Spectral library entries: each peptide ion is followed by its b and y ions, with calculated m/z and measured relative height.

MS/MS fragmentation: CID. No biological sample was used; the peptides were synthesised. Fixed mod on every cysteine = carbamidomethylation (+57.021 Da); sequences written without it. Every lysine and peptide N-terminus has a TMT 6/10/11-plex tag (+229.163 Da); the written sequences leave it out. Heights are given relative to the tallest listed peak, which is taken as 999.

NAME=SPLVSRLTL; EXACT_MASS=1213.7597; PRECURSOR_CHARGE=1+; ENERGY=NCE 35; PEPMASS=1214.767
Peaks
414.255:30 (b2), 502.335:70 (y4), 527.339:480 (b3), 589.367:110 (y5), 626.407:919 (b4), 688.435:90 (y6)
713.440:320 (b5), 801.519:60 (y7), 869.541:999 (b6), 898.572:619 (y8), 982.625:280 (b7), 1083.672:919 (b8)

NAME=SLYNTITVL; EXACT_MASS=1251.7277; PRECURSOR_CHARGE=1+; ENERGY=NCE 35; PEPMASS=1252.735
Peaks
430.286:187 (b2), 593.350:624 (b3), 660.393:187 (y6), 707.393:437 (b4), 808.440:812 (b5), 921.524:999 (b6)
1022.572:749 (b7), 1121.640:437 (b8)

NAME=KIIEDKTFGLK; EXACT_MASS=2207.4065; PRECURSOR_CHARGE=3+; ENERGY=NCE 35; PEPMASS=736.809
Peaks
376.276:100 (y1), 407.302:10 (b3^2), 471.823:20 (b4^2), 489.360:20 (y2), 529.337:80 (b5^2), 546.381:100 (y3)
576.381:999 (y6^2), 587.428:70 (b1), 633.895:100 (y7^2), 693.450:120 (y4), 698.416:40 (y8^2), 700.512:40 (b2)
707.965:120 (b6^2), 754.958:30 (y9^2), 758.489:50 (b7^2), 794.497:60 (y5), 811.500:110 (y10^2), 813.596:40 (b3)
832.023:50 (b8^2), 860.534:60 (b9^2), 917.076:60 (b10^2), 942.639:90 (b4), 1057.666:420 (b5), 1151.755:40 (y6)

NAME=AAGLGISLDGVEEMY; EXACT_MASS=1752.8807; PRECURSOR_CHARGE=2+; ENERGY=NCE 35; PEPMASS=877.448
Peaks
301.207:31 (b1), 313.122:61 (y2), 372.244:77 (b2), 429.266:46 (b3), 442.164:31 (y3), 542.350:200 (b4)
571.207:138 (y4), 599.371:77 (b5), 670.275:108 (y5), 712.456:999 (b6), 727.297:77 (y6), 799.488:154 (b7)
842.324:154 (y7), 912.572:261 (b8), 955.408:77 (y8), 1027.599:200 (b9), 1042.440:384 (y9), 1084.620:77 (b10)
1155.524:31 (y10), 1183.688:599 (b11), 1212.545:77 (y11), 1312.731:123 (b12), 1325.629:15 (y12), 1382.651:31 (y13)
1441.774:200 (b13), 1453.688:31 (y14)

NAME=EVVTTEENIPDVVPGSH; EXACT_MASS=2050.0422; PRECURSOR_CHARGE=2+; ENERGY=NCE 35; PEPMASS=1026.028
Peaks
397.183:559 (y4), 460.745:40 (y9^2), 496.251:80 (y5), 595.320:40 (y6), 658.397:90 (b4), 759.445:60 (b5)
807.400:330 (y8), 888.488:110 (b6), 920.484:30 (y9), 1131.573:220 (b8), 1163.569:30 (y11), 1244.657:999 (b9)
1292.612:20 (y12), 1341.710:10 (b10), 1393.659:40 (y13), 1456.737:130 (b11), 1555.805:160 (b12), 1654.874:679 (b13)
1895.980:30 (b16)

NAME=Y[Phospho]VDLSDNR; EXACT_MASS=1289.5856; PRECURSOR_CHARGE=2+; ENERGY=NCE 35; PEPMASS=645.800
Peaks
289.162:719 (y2), 404.189:30 (y3), 473.200:70 (b1), 491.221:60 (y4), 572.268:40 (b2), 604.305:839 (y5)
687.295:999 (b3), 719.332:20 (y6), 800.379:130 (b4), 818.400:30 (y7), 887.411:20 (b5), 1002.438:949 (b6)
1116.481:60 (b7)

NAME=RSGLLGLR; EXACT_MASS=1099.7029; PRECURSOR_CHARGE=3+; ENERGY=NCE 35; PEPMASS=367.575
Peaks
173.116:30 (y3^2), 175.119:310 (y1), 193.639:170 (b1^2), 229.658:120 (y4^2), 237.155:80 (b2^2), 265.666:100 (b3^2)
288.203:70 (y2), 314.711:10 (y6^2), 322.208:100 (b4^2), 345.224:739 (y3), 358.227:210 (y7^2), 378.750:130 (b5^2)
407.261:999 (b6^2), 458.309:549 (y4), 463.803:639 (b7^2), 473.303:430 (b2), 571.393:50 (y5), 628.414:100 (y6)
643.409:30 (b4), 715.446:50 (y7), 813.514:110 (b6)

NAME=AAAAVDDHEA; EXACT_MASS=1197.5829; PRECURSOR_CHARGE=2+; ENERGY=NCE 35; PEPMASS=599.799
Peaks
301.207:20 (b1), 356.156:40 (y3), 372.244:10 (b2), 443.282:20 (b3), 471.183:120 (y4), 490.754:400 (b8^2)
514.319:40 (b4), 555.275:999 (b9^2), 613.387:50 (b5), 685.279:10 (y6), 728.414:220 (b6), 843.441:250 (b7)
898.390:10 (y9), 980.500:30 (b8)